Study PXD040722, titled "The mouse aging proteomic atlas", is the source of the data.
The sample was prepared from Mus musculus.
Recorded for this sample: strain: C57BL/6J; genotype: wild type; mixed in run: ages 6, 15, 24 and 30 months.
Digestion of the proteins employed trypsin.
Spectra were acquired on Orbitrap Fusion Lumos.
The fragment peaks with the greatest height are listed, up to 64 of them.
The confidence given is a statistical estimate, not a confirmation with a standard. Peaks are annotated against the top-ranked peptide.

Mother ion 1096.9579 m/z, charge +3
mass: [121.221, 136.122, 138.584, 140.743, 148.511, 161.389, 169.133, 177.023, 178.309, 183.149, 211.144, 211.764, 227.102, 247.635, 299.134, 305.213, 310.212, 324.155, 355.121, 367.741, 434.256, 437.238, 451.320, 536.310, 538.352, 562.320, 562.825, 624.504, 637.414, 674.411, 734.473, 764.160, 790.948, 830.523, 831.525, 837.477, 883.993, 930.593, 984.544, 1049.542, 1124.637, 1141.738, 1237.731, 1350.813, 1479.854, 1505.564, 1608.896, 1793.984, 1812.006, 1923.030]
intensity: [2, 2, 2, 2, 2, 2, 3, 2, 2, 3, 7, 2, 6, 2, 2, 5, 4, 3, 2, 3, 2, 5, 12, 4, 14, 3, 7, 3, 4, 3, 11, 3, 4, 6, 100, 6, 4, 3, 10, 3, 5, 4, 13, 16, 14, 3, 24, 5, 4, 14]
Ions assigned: int(PL-CO) 183.149, int(PL) 211.144, int(PE) 227.102, tag ion 305.213, int(PLV) 310.212, int(PEP) 324.155, y4++ 367.741, b1 434.256, int(PEPL) 437.238, y1 451.320, int(PEPLV) 536.310, y2 538.352, b4++ 562.825, y3 637.414, y4 734.473, y5 831.525, y6 930.593, b4 1124.637, b5 1237.731, b6 1350.813, b7 1479.854, b8 1608.896, b10 1923.030
Shortlist:
  (+304.21)-EK(+304.21)EELIEEWQPEPLVPPVSK(+304.21) (0.99)
Molecular formula: C133[13C]21H245N27[15N]6O44; Intensity explained: 76%; Bond coverage: 13 of 19; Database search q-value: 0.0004; Protein: Serine palmitoyltransferase 1 (Sptlc1, O35704); Location: 56-75; Residues the ladder does not order: K2-E4, W9-Q10, P11-L14